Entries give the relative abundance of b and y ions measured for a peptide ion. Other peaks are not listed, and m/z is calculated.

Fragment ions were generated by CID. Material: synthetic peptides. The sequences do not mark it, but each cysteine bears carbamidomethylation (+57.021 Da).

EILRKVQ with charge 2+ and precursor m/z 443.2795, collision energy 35
x=147.076 y=5669 <y_1>
x=243.134 y=3000 <b_2>
x=246.145 y=2666 <y_2>
x=322.216 y=2333 <y_5^2>
x=356.218 y=1000 <b_3>
x=370.245 y=3000 <b_6^2>
x=374.240 y=1000 <y_3>
x=378.758 y=9331 <y_6^2>
x=512.319 y=667 <b_4>
x=530.341 y=1333 <y_4>
x=640.414 y=3667 <b_5>
x=643.425 y=7002 <y_5>
x=739.482 y=10000 <b_6>
x=756.509 y=1666 <y_6>

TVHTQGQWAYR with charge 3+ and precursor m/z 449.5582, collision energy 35
x=175.119 y=400 <y_1>
x=201.123 y=300 <b_2>
x=205.113 y=200 <y_3^2>
x=284.148 y=400 <b_5^2>
x=298.153 y=2900 <y_4^2>
x=312.659 y=500 <b_6^2>
x=338.182 y=3501 <y_2>
x=362.182 y=900 <y_5^2>
x=376.688 y=5098 <b_7^2>
x=390.693 y=600 <y_6^2>
x=409.219 y=5801 <y_3>
x=439.230 y=600 <b_4>
x=469.728 y=2700 <b_8^2>
x=505.246 y=1600 <y_8^2>
x=567.289 y=1200 <b_5>
x=573.776 y=1700 <y_9^2>
x=586.778 y=300 <b_10^2>
x=595.299 y=10000 <y_4>
x=623.310 y=300 <y_10^2>
x=624.310 y=800 <b_6>
x=723.357 y=100 <y_5>
x=752.369 y=2200 <b_7>
x=780.379 y=200 <y_6>

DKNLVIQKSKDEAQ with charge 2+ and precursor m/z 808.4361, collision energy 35
x=244.129 y=100 <b_2>
x=347.156 y=200 <y_3>
x=358.172 y=300 <b_3>
x=462.183 y=200 <y_4>
x=471.256 y=600 <b_4>
x=570.325 y=1600 <b_5>
x=577.848 y=300 <b_10^2>
x=590.278 y=900 <y_5>
x=629.854 y=100 <y_11^2>
x=635.362 y=500 <b_11^2>
x=677.310 y=3401 <y_6>
x=683.409 y=1801 <b_6>
x=686.875 y=1500 <y_12^2>
x=699.883 y=2400 <b_12^2>
x=735.402 y=10000 <b_13^2>
x=750.923 y=4700 <y_13^2>
x=811.467 y=200 <b_7>
x=933.464 y=1200 <y_8>
x=939.562 y=1300 <b_8>
x=1026.594 y=400 <b_9>
x=1046.548 y=4600 <y_9>
x=1145.616 y=2100 <y_10>
x=1154.689 y=1100 <b_10>
x=1258.700 y=600 <y_11>
x=1269.716 y=1200 <b_11>
x=1372.743 y=200 <y_12>
x=1398.759 y=300 <b_12>
x=1469.796 y=500 <b_13>

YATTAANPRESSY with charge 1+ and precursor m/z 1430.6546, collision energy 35
x=641.289 y=100 <y_5>
x=693.320 y=200 <b_7>
x=738.342 y=3301 <y_6>
x=852.385 y=500 <y_7>
x=923.422 y=700 <y_8>
x=946.474 y=1600 <b_9>
x=994.459 y=900 <y_9>
x=1075.517 y=1500 <b_10>
x=1095.506 y=700 <y_10>
x=1162.549 y=800 <b_11>
x=1196.554 y=1000 <y_11>
x=1249.581 y=1700 <b_12>
x=1267.591 y=10000 <y_12>

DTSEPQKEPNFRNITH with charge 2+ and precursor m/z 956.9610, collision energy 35
x=484.251 y=200 <y_4>
x=628.331 y=300 <y_10^2>
x=640.353 y=500 <y_5>
x=658.268 y=300 <b_6>
x=715.339 y=300 <b_12^2>
x=740.886 y=8599 <y_12^2>
x=772.360 y=300 <b_13^2>
x=786.363 y=300 <b_7>
x=787.421 y=700 <y_6>
x=805.408 y=500 <y_13^2>
x=828.902 y=1000 <b_14^2>
x=848.924 y=1200 <y_14^2>
x=879.426 y=2700 <b_15^2>
x=899.448 y=10000 <y_15^2>
x=901.464 y=400 <y_7>
x=915.405 y=2900 <b_8>
x=998.517 y=8901 <y_8>
x=1126.501 y=200 <b_10>
x=1127.559 y=3101 <y_9>
x=1255.654 y=1100 <y_10>
x=1273.570 y=100 <b_11>
x=1383.713 y=200 <y_11>
x=1429.671 y=200 <b_12>
x=1480.766 y=900 <y_12>
x=1543.714 y=100 <b_13>
x=1656.798 y=500 <b_14>
x=1757.845 y=400 <b_15>

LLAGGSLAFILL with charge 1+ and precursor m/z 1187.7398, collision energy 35
x=412.255 y=200 <b_5>
x=499.287 y=200 <b_6>
x=612.372 y=400 <b_7>
x=683.409 y=800 <b_8>
x=689.460 y=200 <y_6>
x=830.477 y=4800 <b_9>
x=890.535 y=200 <y_9>
x=943.561 y=10000 <b_10>
x=961.572 y=400 <y_10>
x=1056.645 y=9800 <b_11>
x=1074.656 y=500 <y_11>

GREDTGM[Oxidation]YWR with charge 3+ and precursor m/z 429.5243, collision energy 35
x=175.119 y=400 <y_1>
x=214.130 y=100 <b_2>
x=262.634 y=1801 <y_3^2>
x=280.127 y=400 <b_5^2>
x=308.638 y=800 <b_6^2>
x=336.152 y=3301 <y_4^2>
x=361.198 y=2800 <y_2>
x=364.663 y=2500 <y_5^2>
x=382.156 y=4700 <b_7^2>
x=415.187 y=800 <y_6^2>
x=458.199 y=500 <b_4>
x=463.687 y=1500 <b_8^2>
x=524.262 y=10000 <y_3>
x=537.221 y=300 <y_8^2>
x=556.727 y=400 <b_9^2>
x=559.247 y=1100 <b_5>
x=616.269 y=1801 <b_6>
x=671.297 y=1000 <y_4>
x=728.318 y=300 <y_5>
x=763.304 y=500 <b_7>

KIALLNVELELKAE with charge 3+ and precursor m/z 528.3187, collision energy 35
x=219.098 y=2300 <y_2>
x=242.186 y=300 <b_2>
x=295.163 y=300 <y_5^2>
x=313.223 y=400 <b_3>
x=327.221 y=200 <b_6^2>
x=347.193 y=2400 <y_3>
x=351.705 y=2200 <y_6^2>
x=376.755 y=1300 <b_7^2>
x=416.227 y=700 <y_7^2>
x=426.307 y=1400 <b_4>
x=441.276 y=2500 <b_8^2>
x=460.277 y=4199 <y_4>
x=465.761 y=900 <y_8^2>
x=497.818 y=4399 <b_9^2>
x=522.782 y=200 <y_9^2>
x=539.392 y=1300 <b_5>
x=562.340 y=2900 <b_10^2>
x=579.324 y=600 <y_10^2>
x=589.319 y=5498 <y_5>
x=618.882 y=2700 <b_11^2>
x=635.866 y=200 <y_11^2>
x=653.434 y=2400 <b_6>
x=671.385 y=300 <y_12^2>
x=682.929 y=10000 <b_12^2>
x=702.403 y=5098 <y_6>
x=718.448 y=3799 <b_13^2>
x=727.927 y=300 <y_13^2>
x=752.503 y=1899 <b_7>
x=831.446 y=1899 <y_7>
x=881.545 y=2100 <b_8>
x=930.514 y=100 <y_8>
x=994.630 y=300 <b_9>
x=1123.672 y=300 <b_10>
x=1236.756 y=1000 <b_11>

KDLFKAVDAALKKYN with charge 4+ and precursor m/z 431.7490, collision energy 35
x=244.129 y=200 <b_2>
x=276.661 y=300 <y_4^2>
x=296.124 y=100 <y_2>
x=308.171 y=300 <y_8^3>
x=316.692 y=100 <b_5^2>
x=330.187 y=200 <b_9^3>
x=333.203 y=600 <y_5^2>
x=341.194 y=200 <y_9^3>
x=352.211 y=200 <b_6^2>
x=357.213 y=200 <b_3>
x=364.873 y=1899 <y_10^3>
x=368.721 y=400 <y_6^2>
x=391.561 y=100 <b_11^3>
x=401.745 y=100 <b_7^2>
x=404.240 y=8999 <y_7^2>
x=407.571 y=700 <y_11^3>
x=456.594 y=500 <y_12^3>
x=459.258 y=2800 <b_8^2>
x=461.753 y=5000 <y_8^2>
x=476.957 y=200 <b_13^3>
x=494.777 y=3401 <b_9^2>
x=504.282 y=700 <b_4>
x=511.287 y=3000 <y_9^2>
x=530.295 y=300 <b_10^2>
x=531.312 y=700 <b_14^3>
x=532.631 y=10000 <y_14^3>
x=546.806 y=5200 <y_10^2>
x=552.314 y=1000 <y_4>
x=610.854 y=400 <y_11^2>
x=632.377 y=600 <b_5>
x=665.398 y=500 <y_5>
x=684.388 y=500 <y_12^2>
x=736.435 y=100 <y_6>

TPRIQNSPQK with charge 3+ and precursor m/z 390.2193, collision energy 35
x=147.113 y=200 <y_1>
x=199.108 y=200 <b_2>
x=230.132 y=100 <y_4^2>
x=234.650 y=200 <b_4^2>
x=275.171 y=100 <y_2>
x=298.679 y=1000 <b_5^2>
x=351.182 y=700 <y_6^2>
x=355.209 y=200 <b_3>
x=355.701 y=900 <b_6^2>
x=372.224 y=2700 <y_3>
x=399.217 y=700 <b_7^2>
x=447.743 y=200 <b_8^2>
x=459.256 y=900 <y_4>
x=468.293 y=300 <b_4>
x=485.775 y=2000 <y_8^2>
x=511.773 y=700 <b_9^2>
x=534.301 y=10000 <y_9^2>
x=573.299 y=1600 <y_5>
x=596.352 y=400 <b_5>
x=710.394 y=200 <b_6>
x=797.426 y=200 <b_7>

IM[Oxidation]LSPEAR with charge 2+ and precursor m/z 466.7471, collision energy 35
x=175.119 y=200 <y_1>
x=246.156 y=1801 <y_2>
x=261.127 y=2700 <b_2>
x=374.211 y=1801 <b_3>
x=375.199 y=300 <y_3>
x=410.205 y=1600 <y_7^2>
x=461.243 y=100 <b_4>
x=472.251 y=400 <y_4>
x=559.283 y=3501 <y_5>
x=672.367 y=10000 <y_6>
x=687.338 y=700 <b_6>
x=819.403 y=400 <y_7>

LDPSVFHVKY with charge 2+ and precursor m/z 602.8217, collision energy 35
x=229.118 y=200 <b_2>
x=310.176 y=300 <y_2>
x=398.703 y=1400 <b_7^2>
x=409.245 y=100 <y_3>
x=488.766 y=10000 <y_8^2>
x=512.271 y=500 <b_5>
x=546.303 y=500 <y_4>
x=659.340 y=100 <b_6>
x=693.372 y=400 <y_5>
x=792.440 y=200 <y_6>
x=796.399 y=200 <b_7>
x=879.472 y=100 <y_7>
x=895.467 y=300 <b_8>
x=976.525 y=700 <y_8>